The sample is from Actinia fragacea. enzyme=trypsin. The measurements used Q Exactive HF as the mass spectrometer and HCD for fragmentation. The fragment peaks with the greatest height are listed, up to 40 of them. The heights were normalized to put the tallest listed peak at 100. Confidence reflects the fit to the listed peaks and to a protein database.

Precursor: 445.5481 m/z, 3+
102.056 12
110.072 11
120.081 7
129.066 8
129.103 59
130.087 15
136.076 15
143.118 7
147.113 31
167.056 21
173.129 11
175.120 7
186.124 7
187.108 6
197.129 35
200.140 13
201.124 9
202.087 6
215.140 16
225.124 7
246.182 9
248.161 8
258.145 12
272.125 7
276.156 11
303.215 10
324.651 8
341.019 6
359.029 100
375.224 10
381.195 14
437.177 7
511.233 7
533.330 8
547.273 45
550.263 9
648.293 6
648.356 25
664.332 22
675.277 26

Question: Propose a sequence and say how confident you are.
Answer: AKDMNDIGDVEK
Conf.: 99%

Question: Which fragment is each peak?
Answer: y1 = 147.113 | y2 = 276.156 | y3 = 375.224 | y5 = 547.273 | b2 = 200.140 | b6 = 675.277 | y1-H2O = 129.103 | y1-NH3 = 130.087 | y2-H2O = 258.145 | internal-GDV = 272.125 | Imm-E = 102.056

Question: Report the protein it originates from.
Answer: Inorganic pyrophosphatase (LOC116288228, A0A6P8HE66, Actinia tenebrosa), residues 204 to 215.